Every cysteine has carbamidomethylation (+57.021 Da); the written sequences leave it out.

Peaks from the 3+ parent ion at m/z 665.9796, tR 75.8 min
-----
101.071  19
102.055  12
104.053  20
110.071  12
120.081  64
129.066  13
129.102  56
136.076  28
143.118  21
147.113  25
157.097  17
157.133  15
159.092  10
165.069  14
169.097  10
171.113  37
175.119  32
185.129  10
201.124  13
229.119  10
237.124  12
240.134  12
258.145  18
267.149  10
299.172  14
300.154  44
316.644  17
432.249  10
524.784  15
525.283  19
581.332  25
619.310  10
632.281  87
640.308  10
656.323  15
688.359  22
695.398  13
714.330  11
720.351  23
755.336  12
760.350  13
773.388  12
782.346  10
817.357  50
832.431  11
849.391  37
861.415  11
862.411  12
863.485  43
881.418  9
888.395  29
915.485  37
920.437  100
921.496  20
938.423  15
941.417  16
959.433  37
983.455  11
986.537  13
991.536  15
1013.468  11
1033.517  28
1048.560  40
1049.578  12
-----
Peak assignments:
175.119	y1
632.281	y5
316.644	y5²⁺
817.357	y7
888.395	y8
959.433	y9
157.097	b2
258.145	b3
938.423	b9
941.417	y9-H2O
240.134	b3-H2O
129.102	a2
299.172	int. VAAG
101.071	immonium Q
102.055	immonium E
136.076	immonium Y
Peptide call: GVTYYADPAVAAGQPCAER, probability 0.99
Mods: only the fixed ones
Theoretical neutral mass: 1994.9156 Da
Precursor mass error: +0.7 ppm
Intensity explained: 32%
Cleavages seen: 8 of 18
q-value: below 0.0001
Neutral mass: 1994.917 Da
Stretches of unproven order: G1-V2, Y4-A9, G13-Q14, P15-E18

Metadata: Proteolysis was carried out with trypsin. The mass spectrometer used was Orbitrap Exploris 480, with HCD as the fragmentation method.